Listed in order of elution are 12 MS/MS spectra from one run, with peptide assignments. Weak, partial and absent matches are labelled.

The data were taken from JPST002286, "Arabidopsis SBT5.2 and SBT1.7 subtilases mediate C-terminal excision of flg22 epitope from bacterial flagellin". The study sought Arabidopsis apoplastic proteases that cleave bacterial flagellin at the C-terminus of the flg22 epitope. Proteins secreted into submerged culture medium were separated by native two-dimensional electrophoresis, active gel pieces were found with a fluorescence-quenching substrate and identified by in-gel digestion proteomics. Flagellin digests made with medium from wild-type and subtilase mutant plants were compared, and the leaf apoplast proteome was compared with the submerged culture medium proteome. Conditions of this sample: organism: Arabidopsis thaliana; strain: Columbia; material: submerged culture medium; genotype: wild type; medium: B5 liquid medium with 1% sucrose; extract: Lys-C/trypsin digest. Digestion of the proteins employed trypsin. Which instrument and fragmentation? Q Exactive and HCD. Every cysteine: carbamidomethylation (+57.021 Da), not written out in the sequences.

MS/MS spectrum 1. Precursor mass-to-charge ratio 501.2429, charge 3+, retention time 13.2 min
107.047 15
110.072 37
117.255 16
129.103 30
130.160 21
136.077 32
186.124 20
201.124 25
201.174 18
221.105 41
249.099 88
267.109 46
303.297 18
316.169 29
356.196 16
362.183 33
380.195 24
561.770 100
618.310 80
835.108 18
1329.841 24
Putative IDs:
1) EHIAAYGEGNERR - 90%
Monoisotopic mass: 1500.7070 Da
Cleavages seen: 3 of 12
Peak labels: H immonium = 110.072, Y immonium = 136.077, b2-H2O = 249.099, b2 = 267.109, y5++ = 316.169, b3-H2O = 362.183, b3 = 380.195, y10++ = 561.770, y11++ = 618.310

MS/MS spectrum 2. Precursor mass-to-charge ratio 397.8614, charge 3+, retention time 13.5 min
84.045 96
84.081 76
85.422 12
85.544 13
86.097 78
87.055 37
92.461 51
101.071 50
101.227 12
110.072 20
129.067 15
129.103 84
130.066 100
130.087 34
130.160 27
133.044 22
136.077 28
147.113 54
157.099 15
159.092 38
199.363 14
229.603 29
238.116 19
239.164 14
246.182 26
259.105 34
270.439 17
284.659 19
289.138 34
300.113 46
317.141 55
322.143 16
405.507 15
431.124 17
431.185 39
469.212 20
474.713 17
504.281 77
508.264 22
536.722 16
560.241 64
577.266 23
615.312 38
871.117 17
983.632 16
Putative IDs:
1) CRWGQGSNVK - 95%
Monoisotopic mass: 1190.5615 Da
Cleavages seen: 5 of 9
Peak labels: Q-NH3 immonium = 84.045, K-NH3 immonium = 84.081, N immonium = 87.055, Q immonium = 101.071, y1-H2O = 129.103, y1-NH3 = 130.087, a1 = 133.044, y1 = 147.113, W immonium = 159.092, y2 = 246.182, internal GSN = 259.105, b2-NH3 = 300.113, b2 = 317.141, y5 = 504.281, b4 = 560.241, y6-NH3 = 615.312

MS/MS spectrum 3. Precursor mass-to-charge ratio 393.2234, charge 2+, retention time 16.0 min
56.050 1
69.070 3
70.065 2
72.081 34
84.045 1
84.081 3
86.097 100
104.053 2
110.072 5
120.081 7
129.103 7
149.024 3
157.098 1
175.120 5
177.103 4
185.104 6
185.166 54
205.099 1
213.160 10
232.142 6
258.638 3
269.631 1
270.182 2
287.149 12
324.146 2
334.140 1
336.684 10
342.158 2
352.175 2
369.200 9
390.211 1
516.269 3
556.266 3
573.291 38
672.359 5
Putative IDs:
1) IVGFHGR - 70%
2) LVGFHGR - 25%
Peak labels, taking the likeliest candidate: V immonium = 72.081, L/I immonium = 86.097, H immonium = 110.072, F immonium = 120.081, internal VG-CO = 129.103, internal VG = 157.098, y1 = 175.120, internal GF-CO = 177.103, a2 = 185.166, internal GF = 205.099, b2 = 213.160, y2 = 232.142, y4++ = 258.638, b3 = 270.182, y5++ = 287.149, y6++ = 336.684, internal GFH = 342.158, y3-NH3 = 352.175, y3 = 369.200, y4 = 516.269, y5-NH3 = 556.266, y5 = 573.291, y6 = 672.359

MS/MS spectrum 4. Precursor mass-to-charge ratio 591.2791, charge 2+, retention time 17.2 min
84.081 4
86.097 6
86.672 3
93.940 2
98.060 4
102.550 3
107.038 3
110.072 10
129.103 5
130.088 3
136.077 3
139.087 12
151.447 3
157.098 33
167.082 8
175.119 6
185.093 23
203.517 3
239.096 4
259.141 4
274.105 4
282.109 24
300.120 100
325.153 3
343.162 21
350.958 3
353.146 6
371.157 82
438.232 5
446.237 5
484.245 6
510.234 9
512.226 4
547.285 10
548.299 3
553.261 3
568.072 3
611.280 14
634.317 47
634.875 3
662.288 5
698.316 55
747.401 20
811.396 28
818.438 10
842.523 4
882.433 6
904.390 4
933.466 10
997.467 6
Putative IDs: unknown

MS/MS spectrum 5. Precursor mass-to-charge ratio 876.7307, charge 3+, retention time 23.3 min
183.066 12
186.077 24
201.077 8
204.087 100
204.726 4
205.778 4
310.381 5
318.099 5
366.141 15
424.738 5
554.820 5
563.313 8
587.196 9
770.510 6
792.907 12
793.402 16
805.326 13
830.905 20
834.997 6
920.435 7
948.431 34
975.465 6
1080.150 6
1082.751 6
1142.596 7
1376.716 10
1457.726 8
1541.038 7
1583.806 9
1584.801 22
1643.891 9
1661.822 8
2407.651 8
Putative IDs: no confident match

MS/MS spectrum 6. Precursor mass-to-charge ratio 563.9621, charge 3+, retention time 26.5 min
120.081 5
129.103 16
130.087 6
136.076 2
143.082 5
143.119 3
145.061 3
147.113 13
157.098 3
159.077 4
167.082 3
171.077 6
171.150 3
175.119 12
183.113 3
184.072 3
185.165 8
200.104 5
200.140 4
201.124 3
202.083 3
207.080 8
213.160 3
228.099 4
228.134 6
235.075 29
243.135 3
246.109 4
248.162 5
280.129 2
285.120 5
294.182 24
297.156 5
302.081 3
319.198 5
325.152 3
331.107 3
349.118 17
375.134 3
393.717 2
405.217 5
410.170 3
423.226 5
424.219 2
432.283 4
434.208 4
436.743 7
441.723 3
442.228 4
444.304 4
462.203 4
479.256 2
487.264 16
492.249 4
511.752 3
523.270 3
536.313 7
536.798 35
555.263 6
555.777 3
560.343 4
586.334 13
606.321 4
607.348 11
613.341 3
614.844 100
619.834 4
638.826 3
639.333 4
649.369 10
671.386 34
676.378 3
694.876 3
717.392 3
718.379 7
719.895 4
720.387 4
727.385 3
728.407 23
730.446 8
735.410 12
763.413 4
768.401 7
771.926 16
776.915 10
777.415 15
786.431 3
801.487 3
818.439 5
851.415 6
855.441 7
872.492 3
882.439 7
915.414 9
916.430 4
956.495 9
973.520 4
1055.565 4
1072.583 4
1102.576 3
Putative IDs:
1) M[+15.9949]SNIGVVTGANGEIRR - 99%
Monoisotopic mass: 1688.8628 Da
Cleavages seen: 10 of 15
Peak labels: internal GV-CO = 129.103, internal GV = 157.098, internal TG = 159.077, b2-CH4SO = 171.077, y1 = 175.119, internal VT-H2O = 183.113, internal SN-H2O = 184.072, internal NI-CO = 200.140, internal VT = 201.124, internal SN = 202.083, a2 = 207.080, internal NI = 228.134, b2 = 235.075, internal EI = 243.135, b3-CH4SO = 285.120, b3-H2O = 331.107, b3 = 349.118, a4 = 434.208, y8++ = 436.743, y3 = 444.304, b4 = 462.203, y9++ = 487.264, y10++ = 536.798, y11++ = 586.334, y5-NH3 = 613.341, y12++ = 614.844, y13++ = 671.386, y14-NH3++ = 719.895, y6-NH3 = 727.385, y14++ = 728.407, y15-NH3++ = 763.413, y15++ = 771.926, y8-NH3 = 855.441, y9-NH3 = 956.495, y9 = 973.520, y10-NH3 = 1055.565, y10 = 1072.583
Likely co-fragmented peptide: SGTM[+15.9949]QALEFK (2+), giving b2 = 145.061, y1 = 147.113, b3 = 246.109, y2 = 294.182, y3 = 423.226, y4 = 536.313, y5 = 607.348, y6 = 735.410, y7 = 882.439

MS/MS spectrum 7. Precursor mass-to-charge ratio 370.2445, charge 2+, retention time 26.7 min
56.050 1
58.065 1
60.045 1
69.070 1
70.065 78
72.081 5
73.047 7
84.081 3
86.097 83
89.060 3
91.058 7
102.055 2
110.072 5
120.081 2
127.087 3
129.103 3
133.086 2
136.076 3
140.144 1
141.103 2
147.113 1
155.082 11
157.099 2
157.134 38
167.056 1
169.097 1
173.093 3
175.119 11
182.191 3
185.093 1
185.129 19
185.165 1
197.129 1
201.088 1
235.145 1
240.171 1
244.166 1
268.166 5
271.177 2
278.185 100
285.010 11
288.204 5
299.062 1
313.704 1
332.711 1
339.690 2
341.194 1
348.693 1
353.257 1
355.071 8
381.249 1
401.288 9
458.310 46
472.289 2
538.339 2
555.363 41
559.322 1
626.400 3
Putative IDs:
1) IAPGILR - 90%
Monoisotopic mass: 738.4752 Da
Cleavages seen: 6 of 6
Peak labels: P immonium = 70.065, L/I immonium = 86.097, internal PG-CO = 127.087, internal AP-CO = 141.103, internal PG = 155.082, a2 = 157.134, internal AP = 169.097, y1 = 175.119, b2 = 185.129, internal PGI = 268.166, y2-NH3 = 271.177, y5++ = 278.185, y2 = 288.204, y6++ = 313.704, internal PGIL = 381.249, y3 = 401.288, y4 = 458.310, y5-NH3 = 538.339, y5 = 555.363, y6 = 626.400

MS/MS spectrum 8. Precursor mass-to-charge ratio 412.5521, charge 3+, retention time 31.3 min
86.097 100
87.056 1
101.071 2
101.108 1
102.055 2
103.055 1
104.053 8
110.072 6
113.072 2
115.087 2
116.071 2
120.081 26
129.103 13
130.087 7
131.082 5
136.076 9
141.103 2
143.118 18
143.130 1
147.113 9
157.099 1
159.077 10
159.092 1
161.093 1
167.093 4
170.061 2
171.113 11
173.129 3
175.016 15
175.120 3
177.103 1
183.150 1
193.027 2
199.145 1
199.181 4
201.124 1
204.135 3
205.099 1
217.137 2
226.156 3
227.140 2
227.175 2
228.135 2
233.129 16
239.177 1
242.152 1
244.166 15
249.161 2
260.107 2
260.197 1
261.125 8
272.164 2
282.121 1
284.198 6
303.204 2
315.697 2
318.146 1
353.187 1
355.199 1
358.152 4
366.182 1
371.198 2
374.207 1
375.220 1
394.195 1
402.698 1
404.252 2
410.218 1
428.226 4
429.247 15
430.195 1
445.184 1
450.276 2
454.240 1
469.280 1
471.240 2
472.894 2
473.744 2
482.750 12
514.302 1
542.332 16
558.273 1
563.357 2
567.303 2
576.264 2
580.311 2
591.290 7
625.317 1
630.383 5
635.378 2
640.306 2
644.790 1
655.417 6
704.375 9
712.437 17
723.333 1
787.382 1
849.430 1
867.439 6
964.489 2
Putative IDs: none found
Some peaks fit a peptide that may have been co-isolated: LGLLGQPK (2+), giving y1 = 147.113, b2 = 171.113, y2 = 244.166, b3 = 284.198, y4 = 429.247, y5 = 542.332, y6 = 655.417, y7 = 712.437

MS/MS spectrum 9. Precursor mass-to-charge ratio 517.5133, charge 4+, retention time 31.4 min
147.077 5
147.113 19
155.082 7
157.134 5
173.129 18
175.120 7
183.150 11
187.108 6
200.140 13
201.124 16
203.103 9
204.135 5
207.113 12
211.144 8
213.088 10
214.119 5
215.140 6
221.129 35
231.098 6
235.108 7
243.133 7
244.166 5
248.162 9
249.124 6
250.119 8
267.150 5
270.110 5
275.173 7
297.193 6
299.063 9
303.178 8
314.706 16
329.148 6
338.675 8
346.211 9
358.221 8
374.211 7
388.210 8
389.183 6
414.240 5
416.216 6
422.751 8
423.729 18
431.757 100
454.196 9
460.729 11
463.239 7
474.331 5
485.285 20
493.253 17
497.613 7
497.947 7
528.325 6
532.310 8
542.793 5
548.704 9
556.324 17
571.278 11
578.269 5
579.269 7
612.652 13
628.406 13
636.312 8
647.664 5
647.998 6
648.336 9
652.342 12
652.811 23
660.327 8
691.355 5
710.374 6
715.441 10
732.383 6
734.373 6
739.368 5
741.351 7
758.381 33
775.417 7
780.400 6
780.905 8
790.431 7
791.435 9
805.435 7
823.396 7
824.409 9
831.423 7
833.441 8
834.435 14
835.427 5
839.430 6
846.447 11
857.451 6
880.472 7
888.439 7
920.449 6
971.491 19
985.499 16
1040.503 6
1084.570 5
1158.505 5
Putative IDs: no confident match

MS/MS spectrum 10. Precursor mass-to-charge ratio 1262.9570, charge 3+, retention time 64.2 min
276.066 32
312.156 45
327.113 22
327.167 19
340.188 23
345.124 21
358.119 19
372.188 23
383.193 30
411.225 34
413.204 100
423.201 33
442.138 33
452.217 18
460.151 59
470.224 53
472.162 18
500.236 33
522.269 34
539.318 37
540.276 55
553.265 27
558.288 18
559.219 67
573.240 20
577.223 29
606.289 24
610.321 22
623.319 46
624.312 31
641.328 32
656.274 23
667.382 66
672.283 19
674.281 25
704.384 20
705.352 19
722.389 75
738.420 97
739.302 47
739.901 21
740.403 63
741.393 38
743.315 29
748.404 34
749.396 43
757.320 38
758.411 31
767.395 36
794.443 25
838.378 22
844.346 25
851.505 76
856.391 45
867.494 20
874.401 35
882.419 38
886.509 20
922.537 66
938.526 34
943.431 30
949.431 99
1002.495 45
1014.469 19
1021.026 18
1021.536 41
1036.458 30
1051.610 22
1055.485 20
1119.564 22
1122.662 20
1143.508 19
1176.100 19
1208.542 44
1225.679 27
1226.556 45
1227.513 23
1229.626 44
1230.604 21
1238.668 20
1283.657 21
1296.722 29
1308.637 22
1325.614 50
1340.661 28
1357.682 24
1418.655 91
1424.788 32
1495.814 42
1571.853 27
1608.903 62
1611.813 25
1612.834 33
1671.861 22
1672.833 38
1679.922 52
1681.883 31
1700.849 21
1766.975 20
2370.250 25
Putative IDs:
1) SVANSVTVKPELAQALASNCGASLPVDASPTVDCTTVG - 90%
Monoisotopic mass: 3785.8452 Da
Cleavages seen: 16 of 37
Source protein: Non-specific lipid-transfer protein 8 (LTP8, Q9ZPW9)
Protein positions: 79-116
Peak labels: internal PVD = 312.156, internal PEL = 340.188, b4 = 372.188, internal PVDA = 383.193, internal PELA = 411.225, internal PTVD = 413.204, internal PVDAS = 470.224, b6-H2O = 540.276, b6 = 558.288, internal PELAQA = 610.321, b7-H2O = 641.328, internal PTVDCT = 674.281, b14-NH3++ = 704.384, b15-NH3++ = 739.901, b8-H2O = 740.403, b8-NH3 = 741.393, b15++ = 748.404, b8 = 758.411, b9 = 886.509, y9 = 949.431, b20++ = 1021.026, b20++ iso1 = 1021.536, y10 = 1036.458, b23-H2O++ = 1119.564, b24-H2O++ = 1176.100, b12 = 1225.679, b13 = 1296.722, b27++ = 1340.661, y14 = 1418.655, b14 = 1424.788, b15 = 1495.814, b16 = 1608.903, b17 = 1679.922, b18 = 1766.975

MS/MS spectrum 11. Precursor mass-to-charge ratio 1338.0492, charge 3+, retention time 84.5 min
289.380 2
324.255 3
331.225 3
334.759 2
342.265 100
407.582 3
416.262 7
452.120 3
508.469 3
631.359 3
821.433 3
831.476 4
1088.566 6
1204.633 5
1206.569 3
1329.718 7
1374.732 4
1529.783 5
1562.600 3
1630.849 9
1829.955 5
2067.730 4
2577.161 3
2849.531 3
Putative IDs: not identified

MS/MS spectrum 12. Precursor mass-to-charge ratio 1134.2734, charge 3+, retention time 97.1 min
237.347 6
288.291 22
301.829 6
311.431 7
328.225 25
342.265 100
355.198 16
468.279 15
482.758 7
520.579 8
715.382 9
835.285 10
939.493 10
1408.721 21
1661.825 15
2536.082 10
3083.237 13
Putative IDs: no confident match